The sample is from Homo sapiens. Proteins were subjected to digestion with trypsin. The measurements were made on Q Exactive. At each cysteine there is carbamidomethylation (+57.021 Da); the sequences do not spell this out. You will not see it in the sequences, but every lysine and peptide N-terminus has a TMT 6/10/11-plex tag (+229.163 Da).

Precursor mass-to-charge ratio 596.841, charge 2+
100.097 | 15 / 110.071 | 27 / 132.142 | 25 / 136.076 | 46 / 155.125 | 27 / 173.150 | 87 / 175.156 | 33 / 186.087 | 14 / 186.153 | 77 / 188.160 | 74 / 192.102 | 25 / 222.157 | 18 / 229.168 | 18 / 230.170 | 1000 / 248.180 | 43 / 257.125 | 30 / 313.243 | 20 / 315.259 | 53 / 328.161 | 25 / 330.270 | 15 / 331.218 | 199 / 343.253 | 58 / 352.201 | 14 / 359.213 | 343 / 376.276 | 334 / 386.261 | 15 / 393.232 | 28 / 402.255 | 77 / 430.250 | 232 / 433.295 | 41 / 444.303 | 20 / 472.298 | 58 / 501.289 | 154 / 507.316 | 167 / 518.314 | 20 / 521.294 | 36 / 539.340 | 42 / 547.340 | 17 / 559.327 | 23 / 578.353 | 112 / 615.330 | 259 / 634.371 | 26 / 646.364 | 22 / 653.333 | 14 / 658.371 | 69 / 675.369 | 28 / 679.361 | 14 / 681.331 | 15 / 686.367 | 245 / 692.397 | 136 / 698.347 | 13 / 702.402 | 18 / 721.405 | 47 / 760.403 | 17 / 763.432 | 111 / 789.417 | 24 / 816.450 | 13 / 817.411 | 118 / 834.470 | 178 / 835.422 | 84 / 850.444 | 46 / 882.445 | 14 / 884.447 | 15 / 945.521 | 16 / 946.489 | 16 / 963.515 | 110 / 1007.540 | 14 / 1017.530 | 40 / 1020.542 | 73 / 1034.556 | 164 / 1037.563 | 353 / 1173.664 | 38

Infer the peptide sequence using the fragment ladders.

Precursor (2+) at m/z 596.841: neutral mass 1191.667 Da.

Stepping through the y ions from the C-terminus, beginning from water plus a proton (19.018):
y1 376.276: +357.258 = K(+229.16)
y2 507.316: +131.040 = M
y3 578.353: +71.037 = A
y4 692.397: +114.044 = N
y5 763.432: +71.035 = A
y6 834.470: +71.038 = A
Gap between the last y ion and the whole peptide (MH+): 358.20 = E with the terminal +229.16

For the b series, read from the N-terminus and start from a proton (1.007):
b1 359.213: +358.206 = E with the terminal +229.16
b2 430.250: +71.037 = A
b3 501.289: +71.039 = A
b4 615.330: +114.041 = N
b5 686.367: +71.037 = A
b6 817.411: +131.044 = M
Whole peptide (MH+, less water) minus the last b ion: 357.25 = K(+229.16)

Spectrum assigned to EAANAMK (calc. 1191.669 Da).

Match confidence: very strong, 99%
Matched peaks: 376.276 is y1 | 507.316 is y2 | 578.353 is y3 | 692.397 is y4 | 763.432 is y5 | 834.470 is y6 | 359.213 is b1 | 430.250 is b2 | 501.289 is b3 | 615.330 is b4 | 686.367 is b5 | 817.411 is b6 | 675.369 is y4-NH3 | 331.218 is a1 | 402.255 is a2 | 658.371 is a5 | 789.417 is a6 | 186.087 is int(AN) | 257.125 is int(AAN) | 328.161 is int(AANA) | 230.170 is whole tag